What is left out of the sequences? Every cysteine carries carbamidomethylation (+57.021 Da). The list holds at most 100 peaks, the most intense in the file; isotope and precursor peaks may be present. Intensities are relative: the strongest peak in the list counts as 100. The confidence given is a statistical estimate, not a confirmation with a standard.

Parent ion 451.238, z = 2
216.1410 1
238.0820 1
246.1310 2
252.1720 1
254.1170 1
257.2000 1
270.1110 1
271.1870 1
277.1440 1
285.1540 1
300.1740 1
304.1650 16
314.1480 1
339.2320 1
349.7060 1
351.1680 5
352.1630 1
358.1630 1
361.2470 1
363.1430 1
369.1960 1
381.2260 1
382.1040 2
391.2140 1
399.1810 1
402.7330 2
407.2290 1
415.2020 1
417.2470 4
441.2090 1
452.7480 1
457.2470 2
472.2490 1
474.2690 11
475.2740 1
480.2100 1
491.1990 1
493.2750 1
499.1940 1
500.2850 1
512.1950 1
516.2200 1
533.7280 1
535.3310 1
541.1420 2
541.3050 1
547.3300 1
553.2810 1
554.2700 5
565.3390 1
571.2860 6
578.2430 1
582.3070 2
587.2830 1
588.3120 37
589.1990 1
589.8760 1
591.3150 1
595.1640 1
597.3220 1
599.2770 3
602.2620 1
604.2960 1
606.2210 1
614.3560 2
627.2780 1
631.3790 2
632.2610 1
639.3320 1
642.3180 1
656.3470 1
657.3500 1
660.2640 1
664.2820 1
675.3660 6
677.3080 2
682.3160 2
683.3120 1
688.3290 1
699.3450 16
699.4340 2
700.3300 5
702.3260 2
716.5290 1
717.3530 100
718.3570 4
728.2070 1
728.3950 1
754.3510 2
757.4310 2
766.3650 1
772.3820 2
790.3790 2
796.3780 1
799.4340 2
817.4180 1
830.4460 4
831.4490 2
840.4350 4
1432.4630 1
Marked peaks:
717.3530: y6
588.3120: y5
699.3450: y6-H2O
304.1650: y2
474.2690: y4
571.2860: y5-NH3
700.3300: y6-NH3
417.2470: y3
718.3570: y6 iso1
830.4460: y7
831.4490: y7 iso1
457.2470: y4-NH3
475.2740: y4 iso1
Candidates, best first: {"AIENGLER": "99%"}
Bonds covered: 6 of 7
Organism: Flavobacterium johnsoniae

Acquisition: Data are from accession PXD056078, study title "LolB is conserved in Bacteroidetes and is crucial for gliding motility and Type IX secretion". The sample is from Flavobacterium johnsoniae. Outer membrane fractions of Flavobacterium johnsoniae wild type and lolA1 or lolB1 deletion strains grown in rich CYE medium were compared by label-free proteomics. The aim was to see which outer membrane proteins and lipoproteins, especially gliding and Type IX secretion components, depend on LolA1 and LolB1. Digestion enzyme: trypsin. Analysis was carried out on timsTOF Pro.